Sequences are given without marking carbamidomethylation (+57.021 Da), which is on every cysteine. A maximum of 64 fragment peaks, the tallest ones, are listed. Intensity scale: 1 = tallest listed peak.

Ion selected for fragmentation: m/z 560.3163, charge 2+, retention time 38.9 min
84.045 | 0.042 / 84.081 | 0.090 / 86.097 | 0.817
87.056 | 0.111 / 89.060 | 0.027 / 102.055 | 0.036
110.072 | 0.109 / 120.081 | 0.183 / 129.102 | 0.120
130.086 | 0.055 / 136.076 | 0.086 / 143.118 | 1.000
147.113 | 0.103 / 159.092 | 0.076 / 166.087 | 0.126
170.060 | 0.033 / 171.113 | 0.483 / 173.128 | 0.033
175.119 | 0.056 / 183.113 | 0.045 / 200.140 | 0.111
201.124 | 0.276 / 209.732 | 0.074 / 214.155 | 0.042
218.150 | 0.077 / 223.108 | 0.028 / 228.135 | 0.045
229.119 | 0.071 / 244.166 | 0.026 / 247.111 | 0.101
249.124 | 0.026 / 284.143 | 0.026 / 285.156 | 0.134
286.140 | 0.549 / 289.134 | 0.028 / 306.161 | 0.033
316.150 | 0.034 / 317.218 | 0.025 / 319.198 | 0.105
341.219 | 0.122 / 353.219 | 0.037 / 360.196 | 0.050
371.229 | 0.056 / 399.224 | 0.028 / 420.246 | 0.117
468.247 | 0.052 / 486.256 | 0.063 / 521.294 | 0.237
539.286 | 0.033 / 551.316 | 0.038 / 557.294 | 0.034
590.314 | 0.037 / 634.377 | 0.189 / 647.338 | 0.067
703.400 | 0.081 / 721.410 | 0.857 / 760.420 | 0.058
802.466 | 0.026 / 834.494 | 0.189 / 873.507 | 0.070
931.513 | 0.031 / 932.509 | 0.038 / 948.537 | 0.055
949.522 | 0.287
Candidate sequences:
1. GLN[+0.9840]ISITTTAK (very strong, 99%)
Modified residues: deamidation on N3; Theoretical neutral mass: 1118.6183 Da; Error: -0.2 ppm; Bonds covered: 9 of 10; Species: Cupriavidus necator; Neutral mass: 1118.618 Da; Residues the ladder does not order: G1-L2
Matched peaks: 84.081: K-NH3 immonium; 86.097: L/I immonium; 129.102: y1-H2O; 130.086: y1-NH3; 143.118: a2; 147.113: y1; 171.113: b2; 200.140: y2-H2O; 201.124: y2-NH3; 218.150: y2; 229.119: LN[+0.9840] internal; 286.140: b3; 316.150: N[+0.9840]IS internal; 319.198: y3; 371.229: a4; 399.224: b4; 420.246: y4; 468.247: b5-H2O; 486.256: b5; 521.294: y5; 551.316: prec-H2O++; 634.377: y6; 703.400: y7-H2O; 721.410: y7; 834.494: y8; 931.513: y9-H2O; 949.522: y9

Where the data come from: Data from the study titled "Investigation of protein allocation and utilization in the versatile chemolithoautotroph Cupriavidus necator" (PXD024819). The biological source of the sample is Cupriavidus necator H16. Experimental condition: strain: H16 (DSM 428); genome: GCA_000009285.2; material: whole cells; setting: chemostat steady state; medium: minimal medium, ammonium limitation (fructose carbon source); dilution rate: 0.25 per hour. The protease here was trypsin. The instrument was Q Exactive HF, and the fragmentation method was HCD.